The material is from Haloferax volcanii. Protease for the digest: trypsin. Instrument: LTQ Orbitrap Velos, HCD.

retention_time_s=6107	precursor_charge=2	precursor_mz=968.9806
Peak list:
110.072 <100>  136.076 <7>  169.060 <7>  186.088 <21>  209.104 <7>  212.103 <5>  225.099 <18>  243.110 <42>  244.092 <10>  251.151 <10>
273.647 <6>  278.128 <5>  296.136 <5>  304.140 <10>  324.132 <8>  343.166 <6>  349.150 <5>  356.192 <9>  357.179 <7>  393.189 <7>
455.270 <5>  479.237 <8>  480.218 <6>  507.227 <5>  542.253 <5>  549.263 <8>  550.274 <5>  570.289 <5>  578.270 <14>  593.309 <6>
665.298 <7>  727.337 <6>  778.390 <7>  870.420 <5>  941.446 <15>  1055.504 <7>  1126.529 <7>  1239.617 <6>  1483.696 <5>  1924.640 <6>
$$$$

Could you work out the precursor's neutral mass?
That works out to 1935.947 Da: (m/z − 1.00728) × 2.

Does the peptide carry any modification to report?
No reportable modification.

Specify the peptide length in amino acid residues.
18 residues long.

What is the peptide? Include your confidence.
ANPSHASLYNALQDVLHS
Confidence in the match: very high, 99%
Competing matches: none

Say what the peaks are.
110.07: immonium H
136.08: immonium Y
169.06: b2-NH3
186.09: b2
209.10: int. HA
212.10: int. NP
225.10: y2-H2O
243.11: y2
244.09: int. QD
251.15: int. LH
278.13: int. SHA-H2O
296.14: int. SHA
343.17: int. QDV
349.15: int. YNA
356.19: y3
357.18: int. LQD
393.19: int. PSHA
455.27: y4
479.24: a5
480.22: int. PSHAS
507.23: b5
550.27: a6
570.29: y5
578.27: b6
593.31: int. PSHASL
665.30: b7
778.39: b8
941.45: b9
1055.50: b10
1126.53: b11
1239.62: b12

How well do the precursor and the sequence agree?
+1.4 ppm, based on a calculated m/z of 968.9792.

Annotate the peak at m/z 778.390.
The peak at m/z 778.390 is the ion b8, which here means the first 8 residues (ANPSHASL), charge 1+.